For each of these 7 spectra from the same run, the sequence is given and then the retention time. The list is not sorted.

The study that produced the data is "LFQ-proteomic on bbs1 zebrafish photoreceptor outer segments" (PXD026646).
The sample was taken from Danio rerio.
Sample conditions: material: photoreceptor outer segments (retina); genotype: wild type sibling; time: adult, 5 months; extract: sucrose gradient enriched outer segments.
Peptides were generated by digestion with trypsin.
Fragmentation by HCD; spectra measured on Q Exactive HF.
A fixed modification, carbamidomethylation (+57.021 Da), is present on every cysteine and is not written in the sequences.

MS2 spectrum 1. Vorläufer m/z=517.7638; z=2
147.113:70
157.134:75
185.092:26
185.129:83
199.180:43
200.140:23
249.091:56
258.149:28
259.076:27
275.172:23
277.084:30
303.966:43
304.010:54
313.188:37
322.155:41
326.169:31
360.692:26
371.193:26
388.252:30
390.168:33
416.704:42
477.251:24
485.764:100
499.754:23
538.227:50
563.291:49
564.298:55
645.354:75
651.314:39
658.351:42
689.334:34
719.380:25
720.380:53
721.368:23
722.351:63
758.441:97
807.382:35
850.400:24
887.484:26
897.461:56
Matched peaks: 147.113 -> y1, 275.172 -> y2, 388.252 -> y3, 645.354 -> y5, 758.441 -> y6, 887.484 -> y7, 277.084 -> b2, 390.168 -> b3, 258.149 -> y2-NH3, 259.076 -> b2-H2O, 326.169 -> b3-CH4SO, 249.091 -> a2, 485.764 -> p-CH4SO++, 371.193 -> LEQ internal
Call: M(ox)ELEQLQK
Confidence: near certain
RT: 28.4 min

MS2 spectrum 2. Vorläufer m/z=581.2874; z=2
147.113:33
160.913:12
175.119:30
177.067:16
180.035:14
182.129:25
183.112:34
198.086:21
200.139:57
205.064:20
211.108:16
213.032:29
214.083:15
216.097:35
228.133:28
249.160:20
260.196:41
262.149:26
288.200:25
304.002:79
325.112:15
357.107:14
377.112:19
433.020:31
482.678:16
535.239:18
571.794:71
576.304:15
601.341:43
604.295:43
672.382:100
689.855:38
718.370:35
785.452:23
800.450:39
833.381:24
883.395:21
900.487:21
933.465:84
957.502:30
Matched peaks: 175.119 -> y1, 288.200 -> y2, 601.341 -> y5, 672.382 -> y6, 785.452 -> y7, 900.487 -> y8, 957.502 -> y9, 205.064 -> b2, 377.112 -> b4, 198.086 -> b3-CH4SO, 177.067 -> a2
Call: M(ox)GGDIANQALR
Confidence: near certain
RT: 32.1 min

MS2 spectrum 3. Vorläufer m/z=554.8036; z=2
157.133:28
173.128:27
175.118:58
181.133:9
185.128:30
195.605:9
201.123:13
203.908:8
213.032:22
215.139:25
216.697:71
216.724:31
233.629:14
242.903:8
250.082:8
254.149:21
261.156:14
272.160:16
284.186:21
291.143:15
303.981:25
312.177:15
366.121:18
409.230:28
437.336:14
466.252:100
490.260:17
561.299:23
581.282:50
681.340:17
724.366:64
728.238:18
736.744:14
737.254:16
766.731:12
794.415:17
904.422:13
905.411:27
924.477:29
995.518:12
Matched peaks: 261.156 -> y2, 490.260 -> y4, 561.299 -> y5, 724.366 -> y6, 924.477 -> y8, 995.518 -> y9, 185.128 -> b2, 272.160 -> b3, 254.149 -> b3-H2O, 157.133 -> a2
Call: LASIYATQNK
Confidence: near certain
RT: 32.4 min

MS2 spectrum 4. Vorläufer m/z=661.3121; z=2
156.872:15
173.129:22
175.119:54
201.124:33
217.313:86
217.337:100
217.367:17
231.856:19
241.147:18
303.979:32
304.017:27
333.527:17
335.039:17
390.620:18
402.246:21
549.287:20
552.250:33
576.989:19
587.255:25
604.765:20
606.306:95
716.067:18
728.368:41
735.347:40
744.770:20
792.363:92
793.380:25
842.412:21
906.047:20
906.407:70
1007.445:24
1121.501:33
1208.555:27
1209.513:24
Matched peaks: 175.119 -> y1, 402.246 -> y3, 549.287 -> y4, 606.306 -> y5, 735.347 -> y6, 792.363 -> y7, 906.407 -> y8, 1007.445 -> y9, 1121.501 -> y11, 1208.555 -> y12, 604.765 -> y12++, 201.124 -> b2, 728.368 -> y7-CH4SO, 842.412 -> y8-CH4SO, 552.250 -> y11-H2O++, 173.129 -> a2
Call: ISGGTNGEGM(ox)QVR
Confidence: near certain
RT: 17.7 min

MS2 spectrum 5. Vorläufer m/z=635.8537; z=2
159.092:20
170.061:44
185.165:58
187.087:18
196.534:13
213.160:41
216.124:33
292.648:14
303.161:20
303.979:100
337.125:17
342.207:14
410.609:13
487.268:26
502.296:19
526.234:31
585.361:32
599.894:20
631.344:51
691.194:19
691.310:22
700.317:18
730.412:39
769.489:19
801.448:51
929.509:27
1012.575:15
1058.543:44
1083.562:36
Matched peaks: 502.296 -> y4, 631.344 -> y5, 730.412 -> y6, 801.448 -> y7, 929.509 -> y8, 1058.543 -> y9, 213.160 -> b2, 342.207 -> b3, 185.165 -> a2
Call: LVEQAVEDVLR
Confidence: near certain
RT: 74.4 min

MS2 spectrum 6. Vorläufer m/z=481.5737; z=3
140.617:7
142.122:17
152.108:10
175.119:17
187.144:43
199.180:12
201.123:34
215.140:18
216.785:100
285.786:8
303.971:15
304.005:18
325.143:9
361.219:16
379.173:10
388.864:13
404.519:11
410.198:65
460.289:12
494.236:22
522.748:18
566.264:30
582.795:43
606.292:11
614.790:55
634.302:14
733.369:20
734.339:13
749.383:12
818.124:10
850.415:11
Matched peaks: 175.119 -> y1, 361.219 -> y3, 460.289 -> y4, 850.415 -> y7, 494.236 -> y8++, 522.748 -> y9++, 566.264 -> y10++, 614.790 -> y11++, 410.198 -> y11+++, 215.140 -> b2, 582.795 -> y11-CH4SO++, 187.144 -> a2, 379.173 -> PSGH internal
Call: LTPSGHQM(ox)DVSVR
Confidence: near certain
RT: 23.6 min

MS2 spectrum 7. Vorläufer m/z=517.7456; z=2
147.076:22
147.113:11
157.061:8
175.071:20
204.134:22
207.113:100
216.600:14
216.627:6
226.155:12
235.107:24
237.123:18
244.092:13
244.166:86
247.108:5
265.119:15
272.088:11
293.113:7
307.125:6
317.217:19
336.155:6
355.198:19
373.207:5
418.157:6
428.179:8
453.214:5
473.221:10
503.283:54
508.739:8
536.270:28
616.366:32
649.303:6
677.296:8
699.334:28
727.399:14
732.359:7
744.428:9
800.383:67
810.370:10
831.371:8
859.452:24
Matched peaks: 147.113 -> y1, 244.166 -> y2, 373.207 -> y3, 536.270 -> y4, 699.334 -> y5, 800.383 -> y6, 235.107 -> b2, 336.155 -> b3, 226.155 -> y2-H2O, 355.198 -> y3-H2O, 473.221 -> y7-H2O++, 207.113 -> a2, 508.739 -> p-H2O++, 237.123 -> YT-CO internal, 247.108 -> YT-H2O internal, 265.119 -> YT internal, 293.113 -> YE internal, 428.179 -> YTY internal
Call: AYTYYEPK
Confidence: near certain
RT: 33.0 min